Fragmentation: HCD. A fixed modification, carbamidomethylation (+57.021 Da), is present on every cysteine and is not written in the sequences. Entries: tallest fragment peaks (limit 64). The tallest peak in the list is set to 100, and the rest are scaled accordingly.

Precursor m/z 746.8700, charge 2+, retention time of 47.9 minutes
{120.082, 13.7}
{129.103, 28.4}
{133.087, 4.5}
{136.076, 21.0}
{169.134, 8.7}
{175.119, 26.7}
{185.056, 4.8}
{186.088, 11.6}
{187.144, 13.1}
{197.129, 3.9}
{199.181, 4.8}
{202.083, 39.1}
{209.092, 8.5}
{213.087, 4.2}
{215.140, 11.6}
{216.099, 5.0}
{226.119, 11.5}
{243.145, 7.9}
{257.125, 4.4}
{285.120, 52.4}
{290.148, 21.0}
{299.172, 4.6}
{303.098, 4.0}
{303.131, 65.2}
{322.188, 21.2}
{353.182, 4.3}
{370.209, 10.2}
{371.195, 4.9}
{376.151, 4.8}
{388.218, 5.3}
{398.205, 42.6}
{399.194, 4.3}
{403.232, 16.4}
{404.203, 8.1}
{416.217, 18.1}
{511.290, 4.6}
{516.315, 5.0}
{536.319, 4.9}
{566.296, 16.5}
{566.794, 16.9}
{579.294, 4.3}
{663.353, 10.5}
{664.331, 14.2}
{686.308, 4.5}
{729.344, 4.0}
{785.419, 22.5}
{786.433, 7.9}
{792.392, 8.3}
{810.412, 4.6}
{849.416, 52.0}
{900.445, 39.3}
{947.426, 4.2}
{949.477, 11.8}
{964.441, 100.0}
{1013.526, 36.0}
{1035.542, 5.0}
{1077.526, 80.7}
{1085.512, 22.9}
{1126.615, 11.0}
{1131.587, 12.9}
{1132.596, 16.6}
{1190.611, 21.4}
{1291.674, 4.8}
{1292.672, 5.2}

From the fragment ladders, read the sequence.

The precursor has m/z 746.8700 and charge 2+, which gives a neutral mass of 1491.725 Da.

With water plus a proton (19.018) as the starting point, the y ladder from the C-terminus reads:
y1 175.119: +156.101 = R
y2 290.148: +115.029 = D
y3 403.232: +113.084 = L/I
y4 516.315: +113.083 = L/I
y5 663.353: +147.038 = M(+15.99)
y6 792.392: +129.039 = E
y7 849.416: +57.024 = G
y8 964.441: +115.025 = D
y9 1077.526: +113.085 = L/I
y10 1190.611: +113.085 = L/I
MH+ minus the last y ion: 302.12 = a stretch of undetermined residues

Reading from the N-terminal end, the b series starts at a proton (1.007):
b2 202.083: +201.076 = a gap that could be N + S
b3 303.131: +101.048 = T
b4 416.217: +113.086 = L/I

What the steps support is <gap 201.076>TLLDGEM[+15.9949]LLDR; they leave the rest open. Leu and Ile weigh the same, so both are written L.

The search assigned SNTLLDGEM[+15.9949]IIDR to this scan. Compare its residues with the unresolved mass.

- SN: calculated 201.075, observed 201.076
Peptide mass: 1491.724 Da (calculated).

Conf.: 99%
Matched peaks: 175.119 -> y1, 290.148 -> y2, 403.232 -> y3, 516.315 -> y4, 663.353 -> y5, 792.392 -> y6, 849.416 -> y7, 964.441 -> y8, 1077.526 -> y9, 1190.611 -> y10, 202.083 -> b2, 303.131 -> b3, 416.217 -> b4, 785.419 -> y7-CH4SO, 900.445 -> y8-CH4SO, 947.426 -> y8-NH3, 1013.526 -> y9-CH4SO, 1126.615 -> y10-CH4SO, 185.056 -> b2-NH3, 285.120 -> b3-H2O, 398.205 -> b4-H2O, 511.290 -> b5-H2O, 388.218 -> a4, 187.144 -> internal TL-CO, 197.129 -> internal TL-H2O, 215.140 -> internal TL, 216.099 -> internal NT